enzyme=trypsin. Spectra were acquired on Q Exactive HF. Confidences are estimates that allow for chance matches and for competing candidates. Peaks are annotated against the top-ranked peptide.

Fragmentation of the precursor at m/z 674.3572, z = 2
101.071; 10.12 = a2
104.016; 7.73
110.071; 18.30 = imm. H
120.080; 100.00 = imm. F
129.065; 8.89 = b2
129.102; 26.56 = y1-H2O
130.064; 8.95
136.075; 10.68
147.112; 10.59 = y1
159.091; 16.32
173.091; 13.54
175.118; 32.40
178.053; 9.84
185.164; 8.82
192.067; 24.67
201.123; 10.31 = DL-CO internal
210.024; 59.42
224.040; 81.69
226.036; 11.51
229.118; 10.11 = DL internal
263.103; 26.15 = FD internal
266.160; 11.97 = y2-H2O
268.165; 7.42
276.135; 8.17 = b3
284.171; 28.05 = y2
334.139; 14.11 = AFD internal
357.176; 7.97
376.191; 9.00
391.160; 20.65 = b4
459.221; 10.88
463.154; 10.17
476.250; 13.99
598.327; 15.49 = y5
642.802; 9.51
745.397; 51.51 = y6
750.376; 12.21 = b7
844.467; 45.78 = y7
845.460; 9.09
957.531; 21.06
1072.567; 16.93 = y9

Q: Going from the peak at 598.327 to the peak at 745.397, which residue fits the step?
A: Gap 147.070: phenylalanine (F), residue mass 147.068.

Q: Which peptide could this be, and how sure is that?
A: GAFDLVFSNLHK
Confidence: near certain, 99%
Runners-up: none in contention

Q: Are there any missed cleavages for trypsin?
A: No.

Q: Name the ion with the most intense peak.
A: The peak at m/z 120.080 comes from imm. F, that is, the immonium ion of phenylalanine.